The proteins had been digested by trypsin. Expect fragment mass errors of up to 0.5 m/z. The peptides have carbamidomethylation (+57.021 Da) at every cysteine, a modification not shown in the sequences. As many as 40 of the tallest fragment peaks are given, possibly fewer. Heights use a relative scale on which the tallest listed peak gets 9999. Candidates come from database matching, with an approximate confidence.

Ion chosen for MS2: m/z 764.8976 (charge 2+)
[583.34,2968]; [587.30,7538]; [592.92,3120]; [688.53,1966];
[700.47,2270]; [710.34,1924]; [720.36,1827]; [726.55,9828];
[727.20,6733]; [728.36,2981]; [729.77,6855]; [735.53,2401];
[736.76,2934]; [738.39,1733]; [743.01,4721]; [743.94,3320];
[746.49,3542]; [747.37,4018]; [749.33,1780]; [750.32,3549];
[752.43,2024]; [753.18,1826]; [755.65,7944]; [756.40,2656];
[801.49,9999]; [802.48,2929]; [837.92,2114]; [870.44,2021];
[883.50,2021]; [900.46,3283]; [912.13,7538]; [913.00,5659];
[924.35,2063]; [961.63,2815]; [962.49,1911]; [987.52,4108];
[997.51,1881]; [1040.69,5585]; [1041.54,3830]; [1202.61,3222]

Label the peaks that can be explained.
{"801.49": "y7", "755.65": "prec-H2O++", "587.30": "y5", "987.52": "y9", "900.46": "y8", "1202.61": "y11", "802.48": "y7 iso1", "700.47": "y6", "924.35": "b8-H2O", "883.50": "y8-NH3", "710.34": "b6-H2O"}

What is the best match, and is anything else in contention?
- YYSQSVTLPLTEK: near certain

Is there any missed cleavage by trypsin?
It has none.